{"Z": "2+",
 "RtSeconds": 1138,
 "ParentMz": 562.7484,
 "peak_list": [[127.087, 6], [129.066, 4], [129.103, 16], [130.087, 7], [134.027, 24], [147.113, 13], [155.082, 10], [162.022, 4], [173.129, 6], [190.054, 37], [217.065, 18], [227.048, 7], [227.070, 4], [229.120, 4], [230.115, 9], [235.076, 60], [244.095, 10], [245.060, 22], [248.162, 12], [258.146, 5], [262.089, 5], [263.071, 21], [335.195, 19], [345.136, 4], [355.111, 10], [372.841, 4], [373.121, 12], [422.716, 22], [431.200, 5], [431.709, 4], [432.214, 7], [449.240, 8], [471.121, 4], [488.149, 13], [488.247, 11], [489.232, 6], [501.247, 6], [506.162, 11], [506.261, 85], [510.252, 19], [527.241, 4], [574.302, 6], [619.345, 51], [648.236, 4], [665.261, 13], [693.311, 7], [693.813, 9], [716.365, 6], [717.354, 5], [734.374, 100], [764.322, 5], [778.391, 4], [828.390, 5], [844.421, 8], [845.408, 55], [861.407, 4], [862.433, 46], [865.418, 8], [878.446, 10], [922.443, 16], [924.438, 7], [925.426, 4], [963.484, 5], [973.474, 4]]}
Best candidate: C(cm)TQDLGNSTK
Confidence: 99%
Modified residues: carboxymethylation on C1
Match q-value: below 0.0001
Species: Mus musculus
Measured neutral mass: 1123.482 Da
Peak identities:
129.103 → y1-18
130.087 → y1-17
134.027 → a1
147.113 → y1
229.120 → internal-DL
230.115 → internal-TQ
235.076 → a2
244.095 → internal-QD
245.060 → b2-18
248.162 → y2
263.071 → b2
335.195 → y3
373.121 → b3-18
422.716 → y8-18^2
432.214 → y4-17
449.240 → y4
488.149 → b4-18
488.247 → y5-18
489.232 → y5-17
506.162 → b4
506.261 → y5
619.345 → y6
716.365 → y7-18
717.354 → y7-17
734.374 → y7
844.421 → y8-18
845.408 → y8-17
862.433 → y8
963.484 → y9

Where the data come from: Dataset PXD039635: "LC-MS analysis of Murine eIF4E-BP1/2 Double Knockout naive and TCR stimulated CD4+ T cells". Sampled organism(s): Mus musculus. The sample: material: CD4+ T cells. Proteolytic enzyme: trypsin. Acquisition instrument: Orbitrap Fusion.